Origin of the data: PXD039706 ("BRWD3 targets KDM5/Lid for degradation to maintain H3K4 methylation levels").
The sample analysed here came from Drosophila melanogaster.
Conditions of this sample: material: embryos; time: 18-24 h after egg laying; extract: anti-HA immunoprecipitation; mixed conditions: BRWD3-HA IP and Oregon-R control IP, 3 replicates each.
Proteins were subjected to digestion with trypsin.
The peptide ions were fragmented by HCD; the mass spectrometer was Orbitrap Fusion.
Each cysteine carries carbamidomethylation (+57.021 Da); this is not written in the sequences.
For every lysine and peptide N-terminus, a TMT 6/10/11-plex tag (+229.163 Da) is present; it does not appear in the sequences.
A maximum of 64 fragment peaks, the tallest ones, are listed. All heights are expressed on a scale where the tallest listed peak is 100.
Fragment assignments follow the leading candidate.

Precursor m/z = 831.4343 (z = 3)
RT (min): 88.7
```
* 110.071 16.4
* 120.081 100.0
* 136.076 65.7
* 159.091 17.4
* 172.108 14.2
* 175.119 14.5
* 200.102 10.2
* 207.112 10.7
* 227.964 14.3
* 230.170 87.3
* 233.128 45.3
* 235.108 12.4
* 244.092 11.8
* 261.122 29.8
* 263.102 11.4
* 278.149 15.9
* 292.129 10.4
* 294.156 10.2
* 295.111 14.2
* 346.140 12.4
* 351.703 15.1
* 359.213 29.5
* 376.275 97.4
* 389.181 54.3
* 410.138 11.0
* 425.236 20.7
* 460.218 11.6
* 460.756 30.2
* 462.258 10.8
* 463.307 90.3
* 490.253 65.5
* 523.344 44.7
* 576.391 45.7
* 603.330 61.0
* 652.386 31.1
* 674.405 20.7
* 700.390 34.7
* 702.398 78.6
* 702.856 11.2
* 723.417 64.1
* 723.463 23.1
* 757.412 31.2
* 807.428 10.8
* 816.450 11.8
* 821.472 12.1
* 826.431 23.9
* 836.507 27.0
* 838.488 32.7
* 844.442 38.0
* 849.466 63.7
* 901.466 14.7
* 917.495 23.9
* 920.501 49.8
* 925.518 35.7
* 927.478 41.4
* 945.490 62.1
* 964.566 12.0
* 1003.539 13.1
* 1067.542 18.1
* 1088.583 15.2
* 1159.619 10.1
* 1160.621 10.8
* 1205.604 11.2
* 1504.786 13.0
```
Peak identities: 376.275 = y1; 523.344 = y2; 652.386 = y3; 723.417 = y4; 836.507 = y5; 964.566 = y6; 945.490 = y14^2; 603.330 = b4; 702.398 = b5; 849.466 = b6; 920.501 = b7; 1067.542 = b8; 1003.539 = b8-CH4SO; 674.405 = a5; 821.472 = a6; 410.138 = int. M(+15.99)FD; 120.081 = imm. F; 230.170 = cleaved tag
Potential peptides:
* ATSNVFAM(+15.99)FDQAQIAEFK (confidence 0.99)
Mods: oxidation on M8
Share of listed intensity explained: 44%
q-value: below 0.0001
Protein: Myosin regulatory light chain sqh (sqh, P40423)
Taxon: Drosophila melanogaster
Neutral mass: 2491.281 Da
Likely co-fragmented peptide: EMPLGSTPYQAYSDFLSK [z=3] - 463.307 = y2; 490.253 = b2; 576.391 = y3; 700.390 = b4; 723.463 = y4; 757.412 = b5; 838.488 = y5; 844.442 = b6; 925.518 = y6; 1088.583 = y7; 1159.619 = y8; 1205.604 = b9